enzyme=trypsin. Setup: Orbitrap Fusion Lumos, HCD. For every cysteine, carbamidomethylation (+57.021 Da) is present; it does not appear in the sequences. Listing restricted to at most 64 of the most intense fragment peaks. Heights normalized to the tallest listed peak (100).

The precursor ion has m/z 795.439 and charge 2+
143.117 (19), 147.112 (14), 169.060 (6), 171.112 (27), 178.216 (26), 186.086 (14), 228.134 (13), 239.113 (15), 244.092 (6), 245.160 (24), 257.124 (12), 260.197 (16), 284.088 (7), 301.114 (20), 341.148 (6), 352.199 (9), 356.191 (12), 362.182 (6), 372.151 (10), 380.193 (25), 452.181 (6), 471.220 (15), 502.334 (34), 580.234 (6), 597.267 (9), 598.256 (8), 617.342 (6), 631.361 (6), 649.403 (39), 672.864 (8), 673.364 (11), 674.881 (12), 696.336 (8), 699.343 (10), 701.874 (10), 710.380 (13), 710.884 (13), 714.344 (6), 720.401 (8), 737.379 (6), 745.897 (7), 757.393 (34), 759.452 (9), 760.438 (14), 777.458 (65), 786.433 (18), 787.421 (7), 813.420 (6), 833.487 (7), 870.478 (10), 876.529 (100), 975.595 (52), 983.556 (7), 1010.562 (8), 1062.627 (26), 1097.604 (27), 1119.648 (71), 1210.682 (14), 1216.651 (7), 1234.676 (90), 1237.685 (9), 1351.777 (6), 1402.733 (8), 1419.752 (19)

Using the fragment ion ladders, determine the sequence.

Precursor m/z 795.439 at 2+ works out to 1588.863 Da neutral mass.

Starting from water plus a proton (19.018), the y series reads from the C-terminus:
y1 147.112: +128.094 = K
y2 260.197: +113.085 = L/I
y? 502.334: +242.137 = a gap that could be E + L/I, or K + N
y? 649.403: +147.069 = F
y? 777.458: +128.055 = Q
y? 876.529: +99.071 = V
y? 975.595: +99.066 = V
y? 1062.627: +87.032 = S
y? 1119.648: +57.021 = G
y? 1234.676: +115.028 = D
y? 1419.752: +185.076 = a gap that could be A + N, or G + Q
From the end of the y ladder to the whole peptide (MH+): 170.12 = a gap that could be A + V, or G + L/I

The b ladder begins at 1.007 (a proton) and is read from the N-terminus:
b2 171.112: +170.105 = a gap that could be A + V, or G + L/I
b3 228.134: +57.022 = G
b4 356.191: +128.057 = Q
b5 471.220: +115.029 = D
b? 714.344: +243.124 = a gap that could be D + K, or R + S

Partial sequence: (170.105 Da)GQDGSVVQF(242.137 Da)LK. Read L as L or I.

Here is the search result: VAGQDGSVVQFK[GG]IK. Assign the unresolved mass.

- VA: calculated 170.106, observed 170.105
- K[GG]: calculated 242.138, observed 242.137
Whole peptide: calculated 1588.857 Da, measured 1588.863.

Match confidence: almost certain
Identified fragments: 143.117 is a(2), 147.112 is y(1), 171.112 is b(2), 186.086 is GQ internal, 228.134 is b(3), 244.092 is QD internal, 257.124 is AGQ internal, 260.197 is y(2), 301.114 is GQD internal, 356.191 is b(4), 372.151 is AGQD internal, 471.220 is b(5), 502.334 is y(3), 597.267 is b(7)-H2O, 617.342 is VQFK[GG] internal, 649.403 is y(4), 672.864 is y(11)-H2O^2, 673.364 is y(11)-NH3^2, 696.336 is b(8)-H2O, 701.874 is y(12)-NH3^2, 710.380 is y(12)^2, 710.884 is y(12)^2+i, 714.344 is b(8), 737.379 is y(13)-NH3^2, 745.897 is y(13)^2, 760.438 is y(5)-NH3, 777.458 is y(5), 786.433 is prec-H2O^2, 876.529 is y(6), 975.595 is y(7), 1062.627 is y(8), 1119.648 is y(9), 1216.651 is y(10)-H2O, 1234.676 is y(10), 1402.733 is y(12)-NH3, 1419.752 is y(12)